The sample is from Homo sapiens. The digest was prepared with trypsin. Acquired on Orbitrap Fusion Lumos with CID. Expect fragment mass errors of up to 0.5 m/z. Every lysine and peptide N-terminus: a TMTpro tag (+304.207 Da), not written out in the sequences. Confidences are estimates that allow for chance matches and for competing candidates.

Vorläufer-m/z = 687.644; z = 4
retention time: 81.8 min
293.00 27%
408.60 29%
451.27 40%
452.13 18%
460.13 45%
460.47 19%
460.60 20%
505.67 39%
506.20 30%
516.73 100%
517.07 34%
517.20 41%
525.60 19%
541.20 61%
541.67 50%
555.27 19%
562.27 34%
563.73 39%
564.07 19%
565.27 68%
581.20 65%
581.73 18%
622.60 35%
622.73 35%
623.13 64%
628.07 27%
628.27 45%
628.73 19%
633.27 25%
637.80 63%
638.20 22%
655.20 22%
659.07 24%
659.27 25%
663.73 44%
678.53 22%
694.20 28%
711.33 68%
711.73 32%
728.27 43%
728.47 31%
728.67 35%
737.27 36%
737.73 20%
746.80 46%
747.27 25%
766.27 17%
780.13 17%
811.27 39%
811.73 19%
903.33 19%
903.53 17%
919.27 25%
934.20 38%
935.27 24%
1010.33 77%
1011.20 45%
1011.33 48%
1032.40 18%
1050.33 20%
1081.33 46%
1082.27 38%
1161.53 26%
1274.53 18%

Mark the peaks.
451.27 y_1 +K | 565.27 y_2 +N | 694.20 y_3 +E | 564.07 y_4^2 +K | 737.27 y_7^2 +M[Oxidation]AE | 903.53 b_5 | 1161.53 b_7 +EE | 581.20 b_7^2 | 637.80 b_8^2 +I | 711.33 b_9^2 +M[Oxidation] | 746.80 b_10^2 +A | 811.27 b_11^2 +E | 628.73 y_5^2 or b_8-H2O^2

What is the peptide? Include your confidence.
LIQLMEEIM[Oxidation]AEKENK
Probability correct: 0.99
Lower-ranked matches: n/a

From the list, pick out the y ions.
y1, y2, y3, y4 and y7.

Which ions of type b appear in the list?
b5, b7, b8, b9, b10 and b11.

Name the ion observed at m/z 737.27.
It is y_7^2 at m/z 737.27: the last 7 residues (MAEKENK), charge 2+.